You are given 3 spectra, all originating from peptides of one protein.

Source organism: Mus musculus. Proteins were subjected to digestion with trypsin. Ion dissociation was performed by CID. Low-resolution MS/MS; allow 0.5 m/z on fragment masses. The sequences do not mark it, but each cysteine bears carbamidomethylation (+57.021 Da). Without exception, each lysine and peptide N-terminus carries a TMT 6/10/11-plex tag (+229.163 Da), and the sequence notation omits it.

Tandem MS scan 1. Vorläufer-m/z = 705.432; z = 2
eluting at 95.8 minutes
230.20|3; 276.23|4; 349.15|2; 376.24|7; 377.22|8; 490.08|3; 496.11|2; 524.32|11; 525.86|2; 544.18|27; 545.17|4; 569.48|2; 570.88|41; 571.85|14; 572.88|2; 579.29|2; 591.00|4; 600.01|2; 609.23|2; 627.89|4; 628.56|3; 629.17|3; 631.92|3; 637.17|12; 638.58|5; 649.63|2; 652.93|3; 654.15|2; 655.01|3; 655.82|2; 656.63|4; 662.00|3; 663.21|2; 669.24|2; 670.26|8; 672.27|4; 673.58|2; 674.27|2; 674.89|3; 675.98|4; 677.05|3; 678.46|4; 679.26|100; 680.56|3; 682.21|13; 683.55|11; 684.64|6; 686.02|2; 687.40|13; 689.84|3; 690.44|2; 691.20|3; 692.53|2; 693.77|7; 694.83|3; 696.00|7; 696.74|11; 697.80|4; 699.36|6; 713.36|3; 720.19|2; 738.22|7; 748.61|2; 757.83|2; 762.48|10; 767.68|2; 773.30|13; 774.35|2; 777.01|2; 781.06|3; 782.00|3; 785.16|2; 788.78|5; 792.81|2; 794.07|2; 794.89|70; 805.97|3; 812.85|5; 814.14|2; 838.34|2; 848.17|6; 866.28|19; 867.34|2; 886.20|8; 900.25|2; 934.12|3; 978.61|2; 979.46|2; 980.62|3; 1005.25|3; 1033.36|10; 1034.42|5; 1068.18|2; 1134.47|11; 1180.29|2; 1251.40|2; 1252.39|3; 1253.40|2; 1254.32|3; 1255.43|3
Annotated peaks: 376.24 y1+ +K; 544.18 y3+ +PA; 672.27 y4+ +Q; 773.30 y5+ +T; 1033.36 y7+ +FI; 377.22 b1+ +F; 524.32 b2+ +F; 637.17 b3+ +I; 738.22 b4+ +T; 866.28 b5+ +Q; 720.19 b4-H2O+; 349.15 a1+; 545.17 y3+ iso1; 774.35 y5+ iso1; 867.34 b5+ iso1
Best match: FFITQPAK, secure

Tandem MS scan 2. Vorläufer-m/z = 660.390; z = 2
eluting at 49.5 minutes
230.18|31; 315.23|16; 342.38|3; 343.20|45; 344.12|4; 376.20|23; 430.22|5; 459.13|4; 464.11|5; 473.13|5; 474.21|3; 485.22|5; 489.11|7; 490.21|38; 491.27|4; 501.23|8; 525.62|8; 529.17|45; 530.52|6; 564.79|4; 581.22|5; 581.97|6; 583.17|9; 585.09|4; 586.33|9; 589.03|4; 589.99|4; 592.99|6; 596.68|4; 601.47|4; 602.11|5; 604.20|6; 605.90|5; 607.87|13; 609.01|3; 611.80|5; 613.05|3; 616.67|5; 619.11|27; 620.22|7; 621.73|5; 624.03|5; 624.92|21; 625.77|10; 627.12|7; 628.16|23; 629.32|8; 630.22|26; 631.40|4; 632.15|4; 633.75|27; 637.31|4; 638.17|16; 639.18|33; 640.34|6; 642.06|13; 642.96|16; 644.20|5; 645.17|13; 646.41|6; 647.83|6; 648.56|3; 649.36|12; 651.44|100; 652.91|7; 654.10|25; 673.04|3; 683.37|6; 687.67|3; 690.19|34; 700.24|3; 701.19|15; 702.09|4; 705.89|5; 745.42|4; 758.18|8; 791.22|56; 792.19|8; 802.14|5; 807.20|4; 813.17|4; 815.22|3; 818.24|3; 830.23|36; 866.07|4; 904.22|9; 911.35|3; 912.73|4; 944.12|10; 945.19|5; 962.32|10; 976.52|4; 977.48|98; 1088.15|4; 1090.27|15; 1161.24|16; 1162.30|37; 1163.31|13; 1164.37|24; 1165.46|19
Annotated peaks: 376.20 y1+ +K; 490.21 y2+ +N; 619.11 y3+ +E; 690.19 y4+ +A; 791.22 y5+ +T; 977.48 y6+ +W; 343.20 b1+ +L; 529.17 b2+ +W; 630.22 b3+ +T; 701.19 b4+ +A; 830.23 b5+ +E; 944.12 b6+ +N; 473.13 y2-NH3+; 683.37 b4-H2O+; 315.23 a1+; 501.23 a2+; 651.44 precursor-H2O++; 491.27 y2+ iso1; 620.22 y3+ iso1; 631.40 b3+ iso1; 702.09 b4+ iso1; 792.19 y5+ iso1; 945.19 b6+ iso1
Best match: LWTAENK, secure

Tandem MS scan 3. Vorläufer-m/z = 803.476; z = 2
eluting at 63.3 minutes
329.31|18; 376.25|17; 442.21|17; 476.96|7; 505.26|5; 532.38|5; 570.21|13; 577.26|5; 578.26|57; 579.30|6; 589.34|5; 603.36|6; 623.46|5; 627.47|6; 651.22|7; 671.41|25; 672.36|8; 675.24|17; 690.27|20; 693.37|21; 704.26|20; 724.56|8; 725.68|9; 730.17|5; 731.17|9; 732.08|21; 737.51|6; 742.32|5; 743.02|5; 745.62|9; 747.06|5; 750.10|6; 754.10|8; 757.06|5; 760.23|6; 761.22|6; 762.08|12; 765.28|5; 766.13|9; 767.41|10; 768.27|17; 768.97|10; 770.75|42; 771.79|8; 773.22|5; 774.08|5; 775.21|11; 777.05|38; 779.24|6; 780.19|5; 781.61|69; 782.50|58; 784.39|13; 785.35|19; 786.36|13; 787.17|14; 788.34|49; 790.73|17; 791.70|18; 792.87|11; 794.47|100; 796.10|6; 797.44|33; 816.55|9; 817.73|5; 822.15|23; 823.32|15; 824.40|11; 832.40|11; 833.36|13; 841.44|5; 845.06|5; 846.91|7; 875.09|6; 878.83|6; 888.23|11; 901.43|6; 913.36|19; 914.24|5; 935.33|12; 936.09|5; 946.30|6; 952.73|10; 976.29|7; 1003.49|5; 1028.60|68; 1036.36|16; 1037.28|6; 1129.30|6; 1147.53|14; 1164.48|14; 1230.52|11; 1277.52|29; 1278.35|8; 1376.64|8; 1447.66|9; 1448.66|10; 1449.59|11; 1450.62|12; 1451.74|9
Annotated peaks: 376.25 y1+ +K; 578.26 y3+ +TT; 693.37 y4+ +D; 822.15 y5+ +E; 935.33 y6+ +L; 1036.36 y7+ +T; 1164.48 y8+ +Q; 1277.52 y9+ +I; 329.31 b1+ +V; 442.21 b2+ +I; 570.21 b3+ +Q; 671.41 b4+ +T; 784.39 b5+ +L; 913.36 b6+ +E; 1028.60 b7+ +D; 1230.52 b9+ +TT; 675.24 y4-H2O+; 1147.53 y8-NH3+; 767.41 b5-NH3+; 794.47 precursor-H2O++; 579.30 y3+ iso1; 672.36 b4+ iso1; 823.32 y5+ iso1; 914.24 b6+ iso1; 1037.28 y7+ iso1; 1278.35 y9+ iso1
Best match: VIQTLEDTTK, secure

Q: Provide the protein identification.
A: TBC1 domain family member 9 (Tbc1d9, Q3UYK3).

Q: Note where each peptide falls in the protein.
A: VIQTLEDTTK (800-809), LWTAENK (1006-1012), FFITQPAK (1069-1076).

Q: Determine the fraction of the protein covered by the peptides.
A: Out of 1264 residues, 25; that is 2%.